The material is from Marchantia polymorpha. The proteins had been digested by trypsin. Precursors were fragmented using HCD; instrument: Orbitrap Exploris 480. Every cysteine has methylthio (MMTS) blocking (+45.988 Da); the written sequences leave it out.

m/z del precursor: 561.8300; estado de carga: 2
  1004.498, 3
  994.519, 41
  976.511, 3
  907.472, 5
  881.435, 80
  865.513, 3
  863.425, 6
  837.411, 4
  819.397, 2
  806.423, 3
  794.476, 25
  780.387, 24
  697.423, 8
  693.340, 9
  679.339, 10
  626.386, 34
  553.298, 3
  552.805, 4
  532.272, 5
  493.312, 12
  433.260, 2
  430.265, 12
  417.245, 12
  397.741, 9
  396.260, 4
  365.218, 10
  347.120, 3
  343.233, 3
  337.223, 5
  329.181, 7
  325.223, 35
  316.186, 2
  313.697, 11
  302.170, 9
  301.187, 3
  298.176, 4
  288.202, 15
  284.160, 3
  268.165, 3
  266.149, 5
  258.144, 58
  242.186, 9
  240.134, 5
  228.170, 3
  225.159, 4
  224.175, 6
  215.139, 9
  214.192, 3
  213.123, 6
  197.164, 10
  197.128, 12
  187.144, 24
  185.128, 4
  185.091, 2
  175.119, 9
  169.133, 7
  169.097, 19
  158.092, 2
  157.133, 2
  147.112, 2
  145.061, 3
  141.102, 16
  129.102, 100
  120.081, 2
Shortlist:
  SGLAPAPVKPSV | 98%
Chemical formula: C51H87N13O15 | Calculated mass: 1121.6445 Da | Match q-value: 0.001 | Source protein: Major facilitator superfamily (MFS) profile domain-containing protein (AXG93_2506s1030, A0A176VZ04) | Location: 523-534 | Order not fixed by the main ion series: S1-G2, P7-V8, P10-V12
Marked peaks: 302.170: y3; 430.265: y4; 626.386: y6; 313.697: y6 2+; 697.423: y7; 794.476: y8; 397.741: y8 2+; 865.513: y9; 433.260: y9 2+; 145.061: b2; 258.144: b3; 329.181: b4; 284.160: y3-H2O; 240.134: b3-H2O; 301.187: a4; 266.149: int. PAP; 268.165: int. APV; 325.223: int. PVK; 365.218: int. PAPV; 396.260: int. APVK; 493.312: int. PAPVK